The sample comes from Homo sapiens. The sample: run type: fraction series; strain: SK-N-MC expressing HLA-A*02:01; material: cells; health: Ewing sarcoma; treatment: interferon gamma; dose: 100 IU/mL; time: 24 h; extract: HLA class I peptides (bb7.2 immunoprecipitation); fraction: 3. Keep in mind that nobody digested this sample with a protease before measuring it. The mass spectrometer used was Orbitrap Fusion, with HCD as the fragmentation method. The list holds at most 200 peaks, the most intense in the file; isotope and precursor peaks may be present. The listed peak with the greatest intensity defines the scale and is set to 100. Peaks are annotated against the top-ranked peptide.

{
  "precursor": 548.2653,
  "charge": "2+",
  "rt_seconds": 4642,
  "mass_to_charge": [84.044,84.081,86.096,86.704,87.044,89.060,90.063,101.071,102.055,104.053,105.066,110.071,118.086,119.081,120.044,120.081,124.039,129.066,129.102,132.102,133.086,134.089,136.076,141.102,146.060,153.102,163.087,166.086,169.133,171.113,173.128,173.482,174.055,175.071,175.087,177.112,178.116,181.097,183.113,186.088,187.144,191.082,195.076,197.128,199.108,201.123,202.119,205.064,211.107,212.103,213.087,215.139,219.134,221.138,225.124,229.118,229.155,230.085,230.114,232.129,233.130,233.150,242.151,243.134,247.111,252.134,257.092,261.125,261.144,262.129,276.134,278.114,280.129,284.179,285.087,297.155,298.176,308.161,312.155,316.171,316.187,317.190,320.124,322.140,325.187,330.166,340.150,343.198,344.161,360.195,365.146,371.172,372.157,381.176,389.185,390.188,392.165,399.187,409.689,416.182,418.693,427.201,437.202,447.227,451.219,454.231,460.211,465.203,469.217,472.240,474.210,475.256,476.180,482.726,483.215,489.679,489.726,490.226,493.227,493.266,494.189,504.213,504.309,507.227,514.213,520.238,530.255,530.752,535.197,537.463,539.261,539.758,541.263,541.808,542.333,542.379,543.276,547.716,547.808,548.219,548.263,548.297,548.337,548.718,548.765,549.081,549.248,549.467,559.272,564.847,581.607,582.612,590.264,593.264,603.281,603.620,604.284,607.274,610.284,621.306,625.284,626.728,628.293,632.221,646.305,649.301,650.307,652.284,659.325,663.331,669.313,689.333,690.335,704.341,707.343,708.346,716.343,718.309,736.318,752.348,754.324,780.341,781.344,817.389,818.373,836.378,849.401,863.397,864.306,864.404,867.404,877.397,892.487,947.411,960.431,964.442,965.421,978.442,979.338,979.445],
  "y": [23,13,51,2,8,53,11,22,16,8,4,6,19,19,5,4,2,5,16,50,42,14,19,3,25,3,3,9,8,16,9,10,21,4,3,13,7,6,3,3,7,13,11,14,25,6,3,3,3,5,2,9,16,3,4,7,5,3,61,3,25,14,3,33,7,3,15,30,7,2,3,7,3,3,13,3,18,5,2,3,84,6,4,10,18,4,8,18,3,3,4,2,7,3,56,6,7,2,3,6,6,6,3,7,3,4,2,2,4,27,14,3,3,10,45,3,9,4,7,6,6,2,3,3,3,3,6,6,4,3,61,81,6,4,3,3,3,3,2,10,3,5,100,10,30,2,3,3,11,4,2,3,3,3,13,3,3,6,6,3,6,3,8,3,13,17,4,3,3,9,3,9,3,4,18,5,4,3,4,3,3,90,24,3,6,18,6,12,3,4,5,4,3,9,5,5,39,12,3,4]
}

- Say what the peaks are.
  118.086 y1 +V, 219.134 y2 +T, 316.187 y3 +P, 447.227 y4 +M, 707.343 y6 +PY, 261.125 b2 +M(ox)L, 389.185 b3 +Q, 649.301 b5 +PY, 780.341 b6 +M, 877.397 b7 +P, 978.442 b8 +T, 201.123 y2-H2O, 298.176 y3-H2O, 689.333 y6-H2O, 817.389 y7-H2O, 818.373 y7-NH3, 197.128 b2-CH4SO, 325.187 b3-CH4SO, 371.172 b3-H2O, 372.157 b3-NH3, 716.343 b6-CH4SO, 960.431 b8-H2O, 233.130 a2, 621.306 a5, 752.348 a6, 849.401 a7, 539.261 p-H2O 2+, 548.263 p 2+, 392.165 int. PYM, 590.264 int. PYMPT, 84.044 imm Q-NH3, 86.096 imm L/I, 101.071 imm Q, 104.053 imm M, 136.076 imm Y, 262.129 b2 isotope, 317.190 y3 isotope, 390.188 b3 isotope, 539.758 p-H2O 2+ isotope, 650.307 b5 isotope, 690.335 y6-H2O isotope, 708.346 y6 isotope, 781.344 b6 isotope, 979.445 b8 isotope

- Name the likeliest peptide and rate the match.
  #1 M(ox)LQPYMPTV	0.99
Likely co-fragmented peptide: VM(ox)IGGEPYTL [z=2] - 132.102 y1, 233.150 y2, 247.111 b2, 360.195 b3, 493.266 y4, 603.281 b6, 863.397 b8, 964.442 b9